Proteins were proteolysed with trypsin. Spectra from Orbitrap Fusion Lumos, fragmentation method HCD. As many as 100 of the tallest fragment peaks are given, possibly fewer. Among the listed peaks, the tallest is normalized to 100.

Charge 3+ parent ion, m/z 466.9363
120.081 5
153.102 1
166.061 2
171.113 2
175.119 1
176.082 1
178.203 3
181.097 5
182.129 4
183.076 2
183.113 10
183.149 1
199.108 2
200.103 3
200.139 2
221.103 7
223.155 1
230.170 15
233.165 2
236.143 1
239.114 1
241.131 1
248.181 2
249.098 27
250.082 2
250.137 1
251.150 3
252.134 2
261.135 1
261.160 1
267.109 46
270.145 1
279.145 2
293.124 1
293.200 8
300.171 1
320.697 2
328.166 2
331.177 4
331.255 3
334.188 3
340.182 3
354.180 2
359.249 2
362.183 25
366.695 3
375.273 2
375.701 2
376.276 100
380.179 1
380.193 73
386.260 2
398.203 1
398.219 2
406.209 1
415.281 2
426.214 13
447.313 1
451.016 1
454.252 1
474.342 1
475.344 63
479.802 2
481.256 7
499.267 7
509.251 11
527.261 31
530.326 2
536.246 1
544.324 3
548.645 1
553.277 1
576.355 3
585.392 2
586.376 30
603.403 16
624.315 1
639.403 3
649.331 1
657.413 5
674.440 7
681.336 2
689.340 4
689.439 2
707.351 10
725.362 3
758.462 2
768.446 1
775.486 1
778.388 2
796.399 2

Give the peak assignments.
y1 376.276, y2 475.344, y3 603.403, y4 674.440, y5 775.486, b2 267.109, b3 380.193, b4 527.261, b5 624.315, b6 725.362, b7 796.399, y1-NH3 359.249, y3-H2O 585.392, y3-NH3 586.376, y4-NH3 657.413, y5-NH3 758.462, b2-H2O 249.098, b3-H2O 362.183, b4-H2O 509.251, b6-H2O 707.351, b6-H2O(2+) 354.180, b7-H2O 778.388, a2 239.114, a4 499.267, int PT-CO 171.113, int PT-H2O 181.097, int PT 199.108, int AQ 200.103, int HL-CO 223.155, int LF-CO 233.165, int HL 251.150, int PTA-H2O 252.134, int LF 261.160, int PTA 270.145, int PTAQ 398.203, int HLF 398.219, immonium F 120.081, cleaved tag 230.170

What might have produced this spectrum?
{"EHLFPTAQVK(tmt)": "near certain, 99%"}

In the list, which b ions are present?
b2, b3, b4, b5, b6 and b7.